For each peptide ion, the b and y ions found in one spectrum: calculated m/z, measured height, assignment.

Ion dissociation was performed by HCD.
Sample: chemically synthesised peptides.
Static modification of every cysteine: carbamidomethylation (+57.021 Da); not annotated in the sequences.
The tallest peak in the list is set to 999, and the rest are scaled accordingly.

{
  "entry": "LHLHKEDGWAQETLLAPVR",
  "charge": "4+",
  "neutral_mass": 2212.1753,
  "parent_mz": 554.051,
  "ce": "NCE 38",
  "peak_list": [[175.12,487,"y1"],[186.12,225,"y3 2+"],[251.15,547,"b2"],[274.19,69,"y2"],[364.23,238,"b3"],[371.24,804,"y3"],[437.23,43,"b7 2+"],[442.28,947,"y4"],[501.29,85,"b4"],[555.36,999,"y5"],[558.78,154,"b9 2+"],[594.30,232,"b10 2+"],[617.32,54,"y16 3+"],[658.33,188,"b11 2+"],[668.45,303,"y6"],[680.36,41,"b18 3+"],[722.85,94,"b12 2+"],[758.43,48,"b6"],[769.49,105,"y7"],[773.38,113,"b13 2+"],[873.46,57,"b7"],[1116.56,64,"b9"],[1187.60,112,"b10"]]
}

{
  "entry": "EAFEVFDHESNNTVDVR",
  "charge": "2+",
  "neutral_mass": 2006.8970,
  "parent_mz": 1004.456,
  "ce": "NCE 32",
  "peak_list": [[175.12,146,"y1"],[201.09,155,"b2"],[274.19,999,"y2"],[348.16,174,"b3"],[389.21,65,"y3"],[477.20,187,"b4"],[576.27,104,"b5"],[585.78,59,"y10 2+"],[589.33,70,"y5"],[643.29,51,"y11 2+"],[716.83,68,"y12 2+"],[766.36,138,"y13 2+"],[817.42,74,"y7"],[830.88,58,"y14 2+"],[904.45,300,"y8"],[975.42,64,"b8"],[1033.49,219,"y9"],[1104.46,82,"b9"],[1170.55,273,"y10"],[1285.58,230,"y11"],[1531.71,77,"y13"],[1660.76,53,"y14"]]
}

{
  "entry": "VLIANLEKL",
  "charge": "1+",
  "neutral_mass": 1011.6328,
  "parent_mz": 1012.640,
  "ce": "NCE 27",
  "peak_list": [[213.16,466,"b2"],[260.20,329,"y2"],[326.24,469,"b3"],[389.24,153,"y3"],[397.28,356,"b4"],[502.32,217,"y4"],[511.32,999,"b5"],[616.37,583,"y5"],[624.41,926,"b6"],[687.40,783,"y6"],[753.45,671,"b7"],[800.49,425,"y7"]]
}

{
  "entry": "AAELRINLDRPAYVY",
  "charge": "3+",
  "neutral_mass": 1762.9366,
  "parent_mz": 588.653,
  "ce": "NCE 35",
  "peak_list": [[143.08,83,"b2"],[182.08,572,"y1"],[272.12,26,"b3"],[281.15,65,"y2"],[384.72,5,"b7 2+"],[385.21,6,"b4"],[441.26,11,"b8 2+"],[541.31,24,"b5"],[576.83,97,"b10 2+"],[625.35,19,"b11 2+"],[654.39,6,"b6"],[660.87,270,"b12 2+"],[690.38,28,"y11 2+"],[742.40,999,"b13 2+"],[746.92,148,"y12 2+"],[768.40,44,"y6"],[791.94,327,"b14 2+"],[811.44,308,"y13 2+"],[846.96,104,"y14 2+"],[881.52,8,"b8"],[883.43,19,"y7"],[996.55,86,"b9"],[1110.56,8,"y9"],[1152.65,6,"b10"],[1223.64,7,"y10"]]
}

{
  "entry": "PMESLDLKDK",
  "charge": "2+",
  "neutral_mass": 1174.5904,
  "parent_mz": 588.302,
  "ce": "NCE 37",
  "peak_list": [[147.11,539,"y1"],[229.10,999,"b2"],[262.14,964,"y2"],[358.14,413,"b3"],[390.23,746,"y3"],[503.32,812,"y4"],[618.35,391,"y5"],[673.29,244,"b6"],[731.43,169,"y6"],[818.46,685,"y7"],[947.50,985,"y8"],[1029.49,35,"b9"],[1078.54,797,"y9"]]
}

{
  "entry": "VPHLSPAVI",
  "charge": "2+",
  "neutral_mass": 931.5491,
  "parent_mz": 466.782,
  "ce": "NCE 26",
  "peak_list": [[132.10,487,"y1"],[197.13,11,"b2"],[231.17,307,"y2"],[316.18,27,"b6 2+"],[334.19,23,"b3"],[351.70,69,"b7 2+"],[399.26,32,"y4"],[401.23,129,"b8 2+"],[447.27,63,"b4"],[534.30,116,"b5"],[702.39,999,"b7"],[801.46,628,"b8"]]
}

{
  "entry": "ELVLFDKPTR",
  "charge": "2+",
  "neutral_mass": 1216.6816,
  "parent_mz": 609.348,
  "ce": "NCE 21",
  "peak_list": [[175.12,70,"y1"],[243.13,662,"b2"],[276.17,9,"y2"],[342.20,669,"b3"],[373.22,325,"y3"],[382.21,63,"y6 2+"],[438.75,494,"y7 2+"],[455.29,206,"b4"],[488.28,999,"y8 2+"],[501.31,621,"y4"],[544.83,290,"y9 2+"],[602.35,101,"b5"],[616.34,370,"y5"],[717.38,188,"b6"],[763.41,561,"y6"],[845.48,30,"b7"],[876.49,460,"y7"],[975.56,178,"y8"],[1043.58,19,"b9"]]
}

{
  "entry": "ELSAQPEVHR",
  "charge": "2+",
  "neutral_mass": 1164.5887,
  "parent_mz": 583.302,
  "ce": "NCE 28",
  "peak_list": [[175.12,52,"y1"],[243.13,102,"b2"],[312.18,28,"y2"],[319.17,30,"y5 2+"],[330.17,57,"b3"],[401.20,37,"b4"],[411.25,44,"y3"],[418.72,28,"y7 2+"],[462.24,167,"y8 2+"],[518.78,36,"y9 2+"],[529.26,79,"b5"],[540.29,20,"y4"],[637.34,999,"y5"],[765.40,180,"y6"],[836.44,118,"y7"],[854.43,4,"b8"],[923.47,294,"y8"],[991.48,14,"b9"]]
}

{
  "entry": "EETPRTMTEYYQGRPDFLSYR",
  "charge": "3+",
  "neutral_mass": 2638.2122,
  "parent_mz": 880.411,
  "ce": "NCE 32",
  "peak_list": [[175.12,568,"y1"],[259.09,195,"b2"],[338.18,121,"y2"],[449.23,100,"y7 2+"],[685.37,697,"y5"],[714.34,80,"b6"],[782.88,430,"y12 2+"],[847.40,81,"y13 2+"],[871.89,470,"b14 2+"],[897.45,696,"y7"],[897.93,214,"y14 2+"],[963.45,163,"y15 2+"],[977.93,999,"b16 2+"],[1013.97,429,"y16 2+"],[1051.47,168,"b17 2+"],[1075.47,307,"b9"],[1108.01,86,"b18 2+"],[1151.53,290,"b19 2+"],[1233.06,124,"b20 2+"],[1238.54,109,"b10"],[1401.60,159,"b11"]]
}

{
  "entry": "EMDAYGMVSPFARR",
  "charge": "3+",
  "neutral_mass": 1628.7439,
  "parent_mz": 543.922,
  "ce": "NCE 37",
  "peak_list": [[175.12,528,"y1"],[261.09,26,"b2"],[323.69,178,"y5 2+"],[367.21,219,"y6 2+"],[402.26,17,"y3"],[416.74,174,"y7 2+"],[482.26,126,"y8 2+"],[510.77,999,"y9 2+"],[592.31,634,"y10 2+"],[627.82,395,"y11 2+"],[646.38,126,"y5"],[685.34,415,"y12 2+"],[733.41,141,"y6"],[750.86,41,"y13 2+"],[832.48,51,"y7"],[963.52,17,"y8"],[1020.54,36,"y9"]]
}

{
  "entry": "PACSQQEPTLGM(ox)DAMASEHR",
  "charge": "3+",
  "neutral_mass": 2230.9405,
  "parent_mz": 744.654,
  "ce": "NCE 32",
  "peak_list": [[169.10,88,"b2"],[175.12,201,"y1"],[312.18,258,"y2"],[329.13,244,"b3"],[528.25,395,"y4"],[532.22,73,"y9 2+"],[544.22,281,"b5"],[560.73,69,"y10 2+"],[599.29,769,"y5"],[617.27,72,"y11 2+"],[672.28,267,"b6"],[716.32,357,"y13 2+"],[730.33,643,"y6"],[801.32,999,"b7"],[916.39,426,"y8"],[952.42,83,"y17 2+"],[999.42,333,"b9"],[1112.50,93,"b10"],[1120.45,359,"y10"],[1169.53,82,"b11"],[1233.54,77,"y11"]]
}